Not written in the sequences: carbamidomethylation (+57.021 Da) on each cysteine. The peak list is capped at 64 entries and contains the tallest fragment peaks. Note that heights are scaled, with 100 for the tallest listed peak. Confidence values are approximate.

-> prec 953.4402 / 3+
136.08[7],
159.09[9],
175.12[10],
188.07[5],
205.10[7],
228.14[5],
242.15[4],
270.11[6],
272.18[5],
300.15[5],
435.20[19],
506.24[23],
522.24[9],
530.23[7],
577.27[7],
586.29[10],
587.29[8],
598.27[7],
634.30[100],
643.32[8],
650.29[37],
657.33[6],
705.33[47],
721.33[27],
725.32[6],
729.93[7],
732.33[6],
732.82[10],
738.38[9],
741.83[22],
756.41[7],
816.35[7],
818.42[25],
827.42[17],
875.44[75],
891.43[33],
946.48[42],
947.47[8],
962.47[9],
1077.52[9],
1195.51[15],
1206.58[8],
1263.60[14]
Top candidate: VAYNEQM(ox)TELADTLGEMAGLAGAAMER, 99%
Modified residues: oxidation on M7; Molecular formula: C118H192N32O44S3; Bonds covered: 13 of 26; Order taken from the database: V1-E5, M7-L10, A11-L14, L20-A21, G22-A23, M25-E26
Fragment matches: y1 175.12, y3 435.20, y4 506.24, y6 634.30, y8 818.42, y9 875.44, y10 946.48, y11 1077.52, y12 1206.58, y13 1263.60, b5 577.27, b6 705.33, b10 1195.51, internal AGL 242.15, internal LAD 300.15, immonium Y 136.08

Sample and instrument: Cleavage enzyme: trypsin. The instrument in this experiment was Q Exactive; ions were fragmented by HCD.